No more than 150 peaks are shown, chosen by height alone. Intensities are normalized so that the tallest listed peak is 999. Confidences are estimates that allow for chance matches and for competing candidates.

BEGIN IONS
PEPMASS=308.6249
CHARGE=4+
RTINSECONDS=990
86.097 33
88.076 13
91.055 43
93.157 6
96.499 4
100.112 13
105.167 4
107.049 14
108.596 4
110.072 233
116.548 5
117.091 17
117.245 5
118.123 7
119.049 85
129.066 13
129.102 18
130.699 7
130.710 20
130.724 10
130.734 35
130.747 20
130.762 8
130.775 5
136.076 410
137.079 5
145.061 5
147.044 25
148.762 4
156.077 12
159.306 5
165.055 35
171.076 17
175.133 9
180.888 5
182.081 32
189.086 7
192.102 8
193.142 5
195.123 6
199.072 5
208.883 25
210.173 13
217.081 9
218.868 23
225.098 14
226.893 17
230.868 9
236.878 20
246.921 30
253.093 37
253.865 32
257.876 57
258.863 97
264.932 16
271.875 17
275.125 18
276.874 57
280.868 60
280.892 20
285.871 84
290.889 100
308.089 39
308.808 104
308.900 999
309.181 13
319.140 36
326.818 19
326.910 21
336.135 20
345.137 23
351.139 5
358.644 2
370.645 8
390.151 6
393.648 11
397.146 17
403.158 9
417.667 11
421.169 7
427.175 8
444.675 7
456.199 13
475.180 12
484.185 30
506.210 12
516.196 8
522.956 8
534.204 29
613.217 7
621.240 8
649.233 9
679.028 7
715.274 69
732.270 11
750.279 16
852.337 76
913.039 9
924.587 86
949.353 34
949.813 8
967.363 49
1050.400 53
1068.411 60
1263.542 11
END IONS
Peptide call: YTDHGSDHHY
Probability correct: 0.99
Not ruled out: none
Molecular formula: C53H66N16O19 | Mass error: +1.2 ppm | Bonds covered: 7 of 9 | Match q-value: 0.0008 | Precursor neutral mass: 1230.470 Da | Residues the ladder does not order: G5-D7
Ions assigned: 110.072 (imm(H)), 136.076 (imm(Y)), 137.079 (imm(Y) 13C), 145.061 (int. GS), 182.081 (y1), 189.086 (int. TD-28), 199.072 (int. TD-18), 217.081 (int. TD), 225.098 (int. DH-28), 253.093 (int. DH), 275.125 (int. HH), 319.140 (y2), 390.151 (int. DHH), 397.146 (int. DHGS), 417.667 (y7-18^2), 456.199 (y3), 475.180 (y8-18^2), 484.185 (y8^2), 715.274 (y6), 852.337 (y7), 949.353 (y8-18), 967.363 (y8), 1050.400 (b9), 1068.411 (y9)

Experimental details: The sample derives from Homo sapiens. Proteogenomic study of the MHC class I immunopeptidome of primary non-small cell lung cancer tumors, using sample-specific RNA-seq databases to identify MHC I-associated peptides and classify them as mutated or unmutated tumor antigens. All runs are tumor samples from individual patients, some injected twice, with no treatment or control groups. Sample details: material: lung tumor tissue; clinical group: non-small cell lung carcinoma; extract: MHC class I immunoprecipitation (W6/32), eluted peptides. Keep in mind that nobody digested this sample with a protease before measuring it. Run on orbitrap.